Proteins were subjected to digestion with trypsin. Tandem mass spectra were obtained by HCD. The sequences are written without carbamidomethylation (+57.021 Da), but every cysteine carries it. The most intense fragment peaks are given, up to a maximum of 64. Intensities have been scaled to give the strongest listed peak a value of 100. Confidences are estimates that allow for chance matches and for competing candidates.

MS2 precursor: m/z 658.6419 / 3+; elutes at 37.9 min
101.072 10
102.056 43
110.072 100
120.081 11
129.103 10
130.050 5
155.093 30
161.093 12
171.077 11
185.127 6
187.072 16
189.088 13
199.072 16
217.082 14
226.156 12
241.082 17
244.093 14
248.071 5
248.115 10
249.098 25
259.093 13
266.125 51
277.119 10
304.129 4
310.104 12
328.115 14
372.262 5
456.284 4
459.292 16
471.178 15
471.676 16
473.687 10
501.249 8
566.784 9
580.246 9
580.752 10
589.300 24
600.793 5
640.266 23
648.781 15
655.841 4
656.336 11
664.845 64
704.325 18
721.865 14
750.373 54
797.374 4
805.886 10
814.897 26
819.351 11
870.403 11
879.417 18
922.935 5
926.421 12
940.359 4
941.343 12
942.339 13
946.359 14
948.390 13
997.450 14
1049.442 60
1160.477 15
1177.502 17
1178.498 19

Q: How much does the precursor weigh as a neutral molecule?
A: Computed: 1972.904 Da. Method: (m/z − 1.00728) × 3.

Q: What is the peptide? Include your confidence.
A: ESEEGNPVRGSEEDSPKK
Confidence: 0.99

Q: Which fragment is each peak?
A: 372.262: y3+, 459.292: y4+, 566.784: y10++, 664.845: y12++, 721.865: y13++, 750.373: y14++, 814.897: y15++, 879.417: y16++, 922.935: y17++, 217.082: b2+, 129.103: y1-H2O+, 655.841: y12-H2O++, 656.336: y12-NH3++, 805.886: y15-H2O++, 870.403: y16-H2O++, 199.072: b2-H2O+, 328.115: b3-H2O+, 102.056: a1+, 189.088: a2+